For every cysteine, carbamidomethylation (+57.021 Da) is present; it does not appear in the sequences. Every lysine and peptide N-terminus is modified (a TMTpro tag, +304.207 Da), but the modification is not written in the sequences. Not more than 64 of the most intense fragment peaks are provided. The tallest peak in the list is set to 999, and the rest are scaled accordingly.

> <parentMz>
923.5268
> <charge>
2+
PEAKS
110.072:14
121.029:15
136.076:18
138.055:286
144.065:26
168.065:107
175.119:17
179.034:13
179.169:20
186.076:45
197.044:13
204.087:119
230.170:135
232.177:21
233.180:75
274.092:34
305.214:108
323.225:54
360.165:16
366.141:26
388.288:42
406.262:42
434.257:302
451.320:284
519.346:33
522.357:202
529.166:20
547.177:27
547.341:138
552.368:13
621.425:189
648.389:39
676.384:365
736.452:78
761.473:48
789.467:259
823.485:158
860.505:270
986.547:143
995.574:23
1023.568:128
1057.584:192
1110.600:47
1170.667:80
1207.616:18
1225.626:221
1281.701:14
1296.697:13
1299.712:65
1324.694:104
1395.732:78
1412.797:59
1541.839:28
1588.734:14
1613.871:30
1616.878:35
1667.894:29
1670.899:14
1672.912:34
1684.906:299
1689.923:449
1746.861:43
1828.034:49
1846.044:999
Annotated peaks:
imm(Y) 136.076
cleaved tag 305.214
a1 406.262
b1 434.257
y1 451.320
a2 519.346
y2 522.357
b2 547.341
y3 621.425
a3 648.389
b3 676.384
y4 736.452
a4 761.473
b4 789.467
y5 823.485
b5 860.505
y6 986.547
a6 995.574
b6 1023.568
y7 1057.584
b7 1110.600
y8 1170.667
b8-H2O 1207.616
b8 1225.626
y9-H2O 1281.701
a9 1296.697
y9 1299.712
b9 1324.694
b10 1395.732
y10 1412.797
precursor 1846.044
Match: EIEIAYSDVAK
Estimated confidence: firm
Next best: none in contention
Modifications: only the fixed ones | Theoretical neutral mass: 1845.0381 Da | Share of listed intensity explained: 69% | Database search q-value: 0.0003 | Species: Python bivittatus | Observed mass: 1845.039 Da | Order not fixed by the main ion series: none

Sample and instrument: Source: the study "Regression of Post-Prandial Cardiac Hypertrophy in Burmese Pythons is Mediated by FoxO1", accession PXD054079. In terms of species, the sample is from Python bivittatus. Sample conditions: material: heart ventricle tissue; mixed: pooled feeding timepoints (TMT multiplex). Protease for the digest: trypsin. Analysis was carried out on Q Exactive HF-X. Multiply charged fragments may be listed at their singly charged m/z, since the data were charge-deconvoluted.